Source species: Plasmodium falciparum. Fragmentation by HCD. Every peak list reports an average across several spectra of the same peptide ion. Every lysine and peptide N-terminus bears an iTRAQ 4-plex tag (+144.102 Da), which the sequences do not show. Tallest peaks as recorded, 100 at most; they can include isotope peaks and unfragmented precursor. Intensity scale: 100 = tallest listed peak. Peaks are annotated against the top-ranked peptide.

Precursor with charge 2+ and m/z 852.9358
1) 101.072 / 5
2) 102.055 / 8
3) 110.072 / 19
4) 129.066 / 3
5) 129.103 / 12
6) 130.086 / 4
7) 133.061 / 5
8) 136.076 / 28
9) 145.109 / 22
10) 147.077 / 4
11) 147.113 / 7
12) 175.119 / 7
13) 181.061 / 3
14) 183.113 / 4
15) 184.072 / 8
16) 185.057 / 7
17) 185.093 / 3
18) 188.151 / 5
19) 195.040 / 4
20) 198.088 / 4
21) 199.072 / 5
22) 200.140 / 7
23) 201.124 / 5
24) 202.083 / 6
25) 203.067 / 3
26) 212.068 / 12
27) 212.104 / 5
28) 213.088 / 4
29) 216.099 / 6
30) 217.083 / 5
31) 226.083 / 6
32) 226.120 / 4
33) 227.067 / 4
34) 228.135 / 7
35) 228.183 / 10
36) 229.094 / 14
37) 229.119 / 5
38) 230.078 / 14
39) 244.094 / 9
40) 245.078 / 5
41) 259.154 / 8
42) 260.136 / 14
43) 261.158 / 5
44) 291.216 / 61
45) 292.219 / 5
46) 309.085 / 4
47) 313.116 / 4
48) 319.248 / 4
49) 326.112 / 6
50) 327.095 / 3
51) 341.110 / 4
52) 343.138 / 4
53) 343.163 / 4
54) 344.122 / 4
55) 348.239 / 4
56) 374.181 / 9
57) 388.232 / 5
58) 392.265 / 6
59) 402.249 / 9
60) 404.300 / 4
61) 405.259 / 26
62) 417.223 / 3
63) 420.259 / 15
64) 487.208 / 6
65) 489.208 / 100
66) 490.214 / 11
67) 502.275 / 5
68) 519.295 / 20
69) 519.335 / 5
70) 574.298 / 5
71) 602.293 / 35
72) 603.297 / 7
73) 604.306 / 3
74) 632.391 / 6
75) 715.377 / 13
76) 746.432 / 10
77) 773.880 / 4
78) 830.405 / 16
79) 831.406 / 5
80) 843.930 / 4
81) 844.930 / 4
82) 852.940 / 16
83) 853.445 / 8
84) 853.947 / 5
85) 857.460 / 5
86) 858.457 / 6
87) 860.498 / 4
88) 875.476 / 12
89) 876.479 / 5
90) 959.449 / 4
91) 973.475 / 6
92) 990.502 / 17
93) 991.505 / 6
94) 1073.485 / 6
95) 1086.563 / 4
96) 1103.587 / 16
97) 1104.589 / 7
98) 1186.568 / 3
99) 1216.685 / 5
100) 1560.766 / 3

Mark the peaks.
* 489.208 = b3
* 291.216 = y1
* 602.293 = b4
* 405.259 = y2
* 145.109 = whole tag
* 990.502 = y7
* 830.405 = b6
* 852.940 = parent++
* 1103.587 = y8
* 229.094 = internal-NN
* 260.136 = b1
* 230.078 = internal-ND
* 715.377 = b5
* 875.476 = y6
* 490.214 = b3 isotope
* 746.432 = y5
* 374.181 = b2
* 244.094 = internal-EN
* 102.055 = imm E
* 853.445 = parent++ isotope
* 1104.589 = y8 isotope
* 200.140 = internal-NI-CO
* 228.135 = internal-NI
* 603.297 = b4 isotope
* 202.083 = internal-ND-CO
* 632.391 = y4
* 226.083 = internal-EN-H2O
* 1073.485 = b8
* 216.099 = internal-EN-CO
* 973.475 = y7-NH3
* 991.505 = y7 isotope
* 292.219 = y1 isotope
* 574.298 = a4
* 876.479 = y6 isotope
* 388.232 = y2-NH3
* 229.119 = internal-DI
* 853.947 = parent++ 2nd isotope
* 245.078 = internal-DE
* 857.460 = y6-H2O
* 502.275 = y3-NH3
* 831.406 = b6 isotope
* 201.124 = internal-DI-CO
* 217.083 = internal-DE-CO
* 343.163 = internal-NDI
* 227.067 = internal-DE-H2O
* 1086.563 = y8-NH3
* 959.449 = b7
* 843.930 = parent-H2O++
* 1186.568 = b9
* 604.306 = b4 2nd isotope

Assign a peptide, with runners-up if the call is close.
DNDIIDENINNK (confidence 99%)